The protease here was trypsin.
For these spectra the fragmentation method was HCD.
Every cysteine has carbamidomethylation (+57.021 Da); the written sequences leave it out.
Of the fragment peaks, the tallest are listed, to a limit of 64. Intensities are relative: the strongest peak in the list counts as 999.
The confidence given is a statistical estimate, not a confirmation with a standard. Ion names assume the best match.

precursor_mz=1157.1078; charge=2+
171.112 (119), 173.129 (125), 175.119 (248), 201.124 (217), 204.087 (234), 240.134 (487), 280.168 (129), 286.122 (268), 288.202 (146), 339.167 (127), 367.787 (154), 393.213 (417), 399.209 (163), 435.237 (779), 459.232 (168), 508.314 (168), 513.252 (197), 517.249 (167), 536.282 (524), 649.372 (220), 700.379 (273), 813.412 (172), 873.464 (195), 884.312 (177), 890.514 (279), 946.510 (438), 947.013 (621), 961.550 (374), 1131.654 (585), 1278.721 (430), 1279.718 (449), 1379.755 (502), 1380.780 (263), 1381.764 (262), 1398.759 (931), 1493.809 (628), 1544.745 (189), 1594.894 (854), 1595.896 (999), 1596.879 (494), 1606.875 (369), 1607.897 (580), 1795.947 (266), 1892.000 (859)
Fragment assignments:
m/z 171.112: int GI
m/z 173.129: a2+
m/z 175.119: y1+
m/z 201.124: b2+
m/z 240.134: b3-H2O+
m/z 286.122: int PGM
m/z 399.209: int PGML
m/z 435.237: y3+
m/z 513.252: int PGMLN
m/z 536.282: y4+
m/z 649.372: y5+
m/z 890.514: y7+
m/z 946.510: y17++
m/z 947.013: y17++ M+1
m/z 961.550: y8+
m/z 1131.654: y10+
m/z 1278.721: y11+
m/z 1279.718: y11+ M+1
m/z 1379.755: y12+
m/z 1493.809: y13+
m/z 1606.875: y14+
m/z 1892.000: y17+
Suggested sequence: ISGYPGMLNTFGIAQLLTPYR with an M+1 precursor
Estimated confidence: 85%
PTMs: none; Explained intensity: 55%; Observed mass: 2312.201 Da (M+1 peak)